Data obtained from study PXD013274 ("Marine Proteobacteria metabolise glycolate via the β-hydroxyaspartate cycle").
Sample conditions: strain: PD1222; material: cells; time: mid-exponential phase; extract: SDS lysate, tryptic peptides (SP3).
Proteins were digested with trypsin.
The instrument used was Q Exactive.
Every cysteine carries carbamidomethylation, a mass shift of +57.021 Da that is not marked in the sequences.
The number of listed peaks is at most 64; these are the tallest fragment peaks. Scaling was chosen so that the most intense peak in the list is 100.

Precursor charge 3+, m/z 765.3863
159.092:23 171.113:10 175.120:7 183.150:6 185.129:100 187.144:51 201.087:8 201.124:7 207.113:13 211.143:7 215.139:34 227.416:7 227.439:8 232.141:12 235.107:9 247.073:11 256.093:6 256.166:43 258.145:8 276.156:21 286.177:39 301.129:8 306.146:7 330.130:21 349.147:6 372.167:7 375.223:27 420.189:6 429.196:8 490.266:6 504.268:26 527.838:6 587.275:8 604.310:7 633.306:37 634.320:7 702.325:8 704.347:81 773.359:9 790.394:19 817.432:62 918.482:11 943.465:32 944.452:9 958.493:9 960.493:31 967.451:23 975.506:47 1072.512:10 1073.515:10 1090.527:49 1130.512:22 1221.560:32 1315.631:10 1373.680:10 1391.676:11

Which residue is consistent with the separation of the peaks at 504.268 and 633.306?
Measured gap 129.038 versus residue mass 129.043: a match to glutamate (E).

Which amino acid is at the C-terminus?
K, that is, lysine.

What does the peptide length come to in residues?
Residue count: 21.

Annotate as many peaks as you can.
159.09	immonium W
171.11	LG internal
185.13	b2
187.14	TL-CO internal
201.09	AE internal
207.11	AY-CO internal
215.14	TL internal
235.11	AY internal
247.07	MD internal
256.17	b3
258.15	y2-H2O
276.16	y2
286.18	TLA internal
301.13	NW internal
306.15	AYA internal
330.13	AEE internal
372.17	ANW internal
375.22	y3
420.19	AYAN internal
429.20	AEEV internal
490.27	b5
504.27	y4
604.31	b6
633.31	y5
704.35	y6
773.36	b7-NH3
790.39	b7
817.43	y7
918.48	y8
943.47	b9-NH3
960.49	b9
975.51	y9
1072.51	y10-H2O
1073.52	y10-H2O M+1
1090.53	y10
1221.56	y11
1391.68	y13

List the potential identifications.
ALAYANWLGLMDGTLAEEVEK (near certain, 99%)

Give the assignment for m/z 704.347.
m/z 704.347 is due to y6, that is, the last 6 residues (AEEVEK), charge 1+.